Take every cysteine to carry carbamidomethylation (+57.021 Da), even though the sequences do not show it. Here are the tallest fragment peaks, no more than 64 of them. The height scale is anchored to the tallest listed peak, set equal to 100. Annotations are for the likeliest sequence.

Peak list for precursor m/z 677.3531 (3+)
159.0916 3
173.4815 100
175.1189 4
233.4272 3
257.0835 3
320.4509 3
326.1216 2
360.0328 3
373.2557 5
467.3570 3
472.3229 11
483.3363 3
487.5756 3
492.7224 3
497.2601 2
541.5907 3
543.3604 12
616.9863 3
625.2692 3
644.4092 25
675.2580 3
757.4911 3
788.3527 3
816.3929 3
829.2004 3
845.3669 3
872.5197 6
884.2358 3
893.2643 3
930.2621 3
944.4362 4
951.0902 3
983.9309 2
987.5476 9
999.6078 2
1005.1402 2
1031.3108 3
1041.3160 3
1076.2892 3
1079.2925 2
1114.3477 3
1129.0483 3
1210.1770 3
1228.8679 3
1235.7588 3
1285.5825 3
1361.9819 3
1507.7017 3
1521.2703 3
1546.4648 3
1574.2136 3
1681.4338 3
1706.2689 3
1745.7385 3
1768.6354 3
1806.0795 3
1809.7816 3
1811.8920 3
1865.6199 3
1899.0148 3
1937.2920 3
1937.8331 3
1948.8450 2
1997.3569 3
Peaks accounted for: {"immonium W": 159.0916, "y(1)+": 175.1189, "y(3)+": 373.2557, "y(4)+": 472.3229, "y(5)+": 543.3604, "y(6)+": 644.4092, "y(7)+": 757.4911, "b(6)+": 788.3527, "b(7)+": 845.3669, "y(8)+": 872.5197, "b(8)+": 944.4362, "y(9)+": 987.5476}
Suggested sequence: WLTEEEGVVDDITAVVVR
Confidence: 99%
Modifications: none
Mass error: +0.3 ppm
Bonds covered: 11 of 17
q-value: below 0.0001
Source protein: PPM-type phosphatase domain-containing protein (CHLRE_01g030200v5, A8HQG8)
Residues: 403-420
Taxon: Chlamydomonas reinhardtii
Neutral mass: 2029.037 Da
Stretches of unproven order: W1-E6

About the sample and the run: Sample species: Chlamydomonas reinhardtii. Protein digestion was performed with trypsin. MS instrument: Orbitrap Fusion | fragmentation: HCD.